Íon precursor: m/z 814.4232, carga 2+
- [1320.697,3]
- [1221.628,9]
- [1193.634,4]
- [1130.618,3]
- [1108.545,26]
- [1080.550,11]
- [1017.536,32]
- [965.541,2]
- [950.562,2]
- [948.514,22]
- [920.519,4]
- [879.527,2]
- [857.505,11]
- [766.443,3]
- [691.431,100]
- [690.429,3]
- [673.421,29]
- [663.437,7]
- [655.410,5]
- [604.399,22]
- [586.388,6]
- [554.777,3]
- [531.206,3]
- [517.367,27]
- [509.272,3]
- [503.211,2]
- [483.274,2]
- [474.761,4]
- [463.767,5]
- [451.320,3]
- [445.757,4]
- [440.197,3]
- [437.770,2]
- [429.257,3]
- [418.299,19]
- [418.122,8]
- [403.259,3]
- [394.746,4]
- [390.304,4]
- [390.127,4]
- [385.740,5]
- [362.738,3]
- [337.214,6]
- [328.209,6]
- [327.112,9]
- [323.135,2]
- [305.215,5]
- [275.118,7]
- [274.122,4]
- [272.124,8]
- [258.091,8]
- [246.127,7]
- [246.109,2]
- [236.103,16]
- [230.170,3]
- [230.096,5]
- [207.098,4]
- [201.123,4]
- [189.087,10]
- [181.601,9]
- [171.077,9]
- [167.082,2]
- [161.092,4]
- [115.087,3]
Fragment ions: 189.087 = y2-H2O; 201.123 = int(VT); 207.098 = y2; 230.096 = int(PC[Carbamidomethyl]-CO); 246.127 = int(C[Carbamidomethyl]I-CO); 258.091 = int(PC[Carbamidomethyl]); 272.124 = int(SSP); 274.122 = int(C[Carbamidomethyl]I); 305.215 = tag ion; 390.304 = a1; 418.122 = int(PC[Carbamidomethyl]C[Carbamidomethyl]); 418.299 = b1; 517.367 = b2; 531.206 = int(PC[Carbamidomethyl]C[Carbamidomethyl]I); 586.388 = b3-H2O; 604.399 = b3; 663.437 = a4; 673.421 = b4-H2O; 691.431 = b4; 920.519 = a6; 948.514 = b6; 1080.550 = a7; 1108.545 = b7; 1193.634 = a8; 1221.628 = b8; 1320.697 = b9
Proposed peptide: [TMTpro]-LVSSPC[Carbamidomethyl]C[Carbamidomethyl]IVTST 0.99
Formula: C62[13C]7H119N15[15N]2O23S2
Calculated mass: 1626.8282 Da
Precursor error: +2.3 ppm
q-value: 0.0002
Protein match: Heat shock protein HSP 90-beta (Hsp90ab1, P11499)
Protein positions: 584-595
Observed mass: 1626.832 Da
Termini: one end was not made by the enzyme
Order not shown by the fragments: P5-C6, S11-T12

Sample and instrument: The sample was taken from Mus musculus. Conditions of this sample: multiplex: pooled TMTpro-16plex channels of mixed experimental conditions. Cleaved with trypsin. The measurements used Orbitrap Eclipse as the mass spectrometer and HCD for fragmentation.